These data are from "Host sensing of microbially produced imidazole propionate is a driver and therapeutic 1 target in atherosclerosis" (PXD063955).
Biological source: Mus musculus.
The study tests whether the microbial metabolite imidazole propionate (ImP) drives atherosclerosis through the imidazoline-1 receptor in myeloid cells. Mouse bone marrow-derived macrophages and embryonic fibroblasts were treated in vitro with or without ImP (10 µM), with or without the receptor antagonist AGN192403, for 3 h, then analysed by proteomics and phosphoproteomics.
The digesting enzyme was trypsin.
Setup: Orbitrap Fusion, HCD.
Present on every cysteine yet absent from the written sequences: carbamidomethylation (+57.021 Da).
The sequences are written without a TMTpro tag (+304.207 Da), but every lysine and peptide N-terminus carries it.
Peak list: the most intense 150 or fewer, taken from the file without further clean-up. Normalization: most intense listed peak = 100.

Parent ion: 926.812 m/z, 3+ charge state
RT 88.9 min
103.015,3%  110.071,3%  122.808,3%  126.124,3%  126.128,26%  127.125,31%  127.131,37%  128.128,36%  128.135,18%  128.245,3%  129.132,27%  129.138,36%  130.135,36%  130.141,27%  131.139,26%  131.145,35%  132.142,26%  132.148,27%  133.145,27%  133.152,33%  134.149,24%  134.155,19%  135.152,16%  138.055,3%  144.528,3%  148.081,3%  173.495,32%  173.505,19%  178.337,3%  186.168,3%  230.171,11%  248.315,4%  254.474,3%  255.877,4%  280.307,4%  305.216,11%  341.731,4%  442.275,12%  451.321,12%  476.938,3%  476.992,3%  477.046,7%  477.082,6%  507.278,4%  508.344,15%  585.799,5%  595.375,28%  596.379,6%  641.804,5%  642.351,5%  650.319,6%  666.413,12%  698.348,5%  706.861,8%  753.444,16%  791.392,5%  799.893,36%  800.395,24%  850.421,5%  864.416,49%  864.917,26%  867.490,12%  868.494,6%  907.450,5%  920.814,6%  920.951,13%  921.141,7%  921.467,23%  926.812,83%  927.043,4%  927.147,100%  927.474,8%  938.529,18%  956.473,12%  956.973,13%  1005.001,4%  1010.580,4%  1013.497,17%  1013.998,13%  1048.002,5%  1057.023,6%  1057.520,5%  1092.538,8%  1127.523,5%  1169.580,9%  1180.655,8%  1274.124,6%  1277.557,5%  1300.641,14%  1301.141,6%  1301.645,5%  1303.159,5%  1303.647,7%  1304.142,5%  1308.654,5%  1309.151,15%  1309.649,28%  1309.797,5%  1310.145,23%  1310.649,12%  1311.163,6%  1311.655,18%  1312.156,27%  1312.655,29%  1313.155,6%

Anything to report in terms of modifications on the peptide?
None.

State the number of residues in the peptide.
The peptide is 20 residues long.

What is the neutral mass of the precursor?
That works out to 2777.414 Da: (m/z − 1.00728) × 3.

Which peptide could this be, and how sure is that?
HAEQERDELADEIANSASGK - confident, 99%

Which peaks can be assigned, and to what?
ion	m/z
Imm-H	110.071
tag reporter	126.124
tag reporter	126.128
tag reporter	127.125
tag reporter	127.131
tag reporter	128.128
tag reporter	128.135
tag reporter	129.132
tag reporter	129.138
tag reporter	130.135
tag reporter	130.141
tag reporter	131.139
tag reporter	131.145
tag reporter	132.142
tag reporter	132.148
tag reporter	133.145
tag reporter	133.152
tag reporter	134.149
tag reporter	134.155
tag reporter	135.152
intact tag	305.216
b(1)	442.275
y(1)	451.321
y(2)	508.344
b(7)^2	585.799
y(3)	595.375
y(3) isotope	596.379
b(8)-NH3^2	641.804
b(3)	642.351
b(8)^2	650.319
y(4)	666.413
b(9)-NH3^2	698.348
b(9)^2	706.861
y(5)	753.444
b(11)^2	799.893
b(11)^2 isotope	800.395
b(12)^2	864.416
b(12)^2 isotope	864.917
y(6)	867.490
y(6) isotope	868.494
p-H2O^3	920.814
b(13)^2	920.951
p-H2O^3 isotope	921.141
p-H2O^3 2nd isotope	921.467
p^3	926.812
p^3 isotope	927.147
p^3 2nd isotope	927.474
y(7)	938.529
b(14)^2	956.473
b(14)^2 isotope	956.973
b(15)^2	1013.497
b(15)^2 isotope	1013.998
b(16)-H2O^2	1048.002
b(16)^2	1057.023
b(16)^2 isotope	1057.520
b(17)^2	1092.538
y(9)	1180.655

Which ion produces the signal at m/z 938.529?
The m/z 938.529 peak is y(7), meaning the last 7 residues (ANSASGK), charge 1+.